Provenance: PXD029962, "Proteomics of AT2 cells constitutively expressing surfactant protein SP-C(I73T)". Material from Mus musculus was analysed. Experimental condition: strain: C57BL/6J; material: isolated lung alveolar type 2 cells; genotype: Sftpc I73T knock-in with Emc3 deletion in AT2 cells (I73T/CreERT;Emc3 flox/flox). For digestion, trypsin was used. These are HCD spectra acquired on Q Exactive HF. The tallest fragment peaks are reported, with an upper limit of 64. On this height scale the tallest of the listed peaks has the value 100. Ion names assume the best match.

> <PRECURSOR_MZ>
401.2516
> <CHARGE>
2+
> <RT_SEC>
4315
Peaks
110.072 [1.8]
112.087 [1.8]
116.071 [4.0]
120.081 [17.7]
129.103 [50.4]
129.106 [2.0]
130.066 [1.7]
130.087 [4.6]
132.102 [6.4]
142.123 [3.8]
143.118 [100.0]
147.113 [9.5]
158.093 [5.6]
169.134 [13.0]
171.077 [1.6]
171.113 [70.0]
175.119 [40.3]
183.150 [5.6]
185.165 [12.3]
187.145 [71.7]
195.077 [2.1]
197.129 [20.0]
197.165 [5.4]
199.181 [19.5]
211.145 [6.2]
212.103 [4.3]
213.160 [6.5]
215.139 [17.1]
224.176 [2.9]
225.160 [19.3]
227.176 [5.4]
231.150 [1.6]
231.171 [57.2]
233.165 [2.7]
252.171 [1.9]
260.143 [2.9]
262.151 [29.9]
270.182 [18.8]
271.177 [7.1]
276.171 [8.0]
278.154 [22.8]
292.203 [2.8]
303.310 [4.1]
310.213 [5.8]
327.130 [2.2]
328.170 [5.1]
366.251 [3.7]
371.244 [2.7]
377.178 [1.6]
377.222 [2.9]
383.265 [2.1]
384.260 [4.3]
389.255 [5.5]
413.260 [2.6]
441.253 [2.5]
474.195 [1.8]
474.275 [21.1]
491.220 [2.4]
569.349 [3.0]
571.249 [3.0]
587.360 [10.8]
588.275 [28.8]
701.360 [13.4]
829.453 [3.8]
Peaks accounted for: 147.113 (y1 +K), 278.154 (y2 +M), 377.222 (y3 +V), 474.275 (y4 +P), 587.360 (y5 +L), 215.139 (b2 +TL), 129.103 (y1-H2O), 130.087 (y1-NH3), 260.143 (y2-H2O), 197.129 (b2-H2O), 310.213 (b3-H2O), 187.145 (a2), 328.170 (int. PVM), 441.253 (int. LPVM)
Best hit: TLLPVMK
Conf.: secure
Calculated monoisotopic mass: 800.4830 Da
Mass error: +7.0 ppm
Backbone bonds with an ion: 5 of 6
Measured neutral mass: 800.489 Da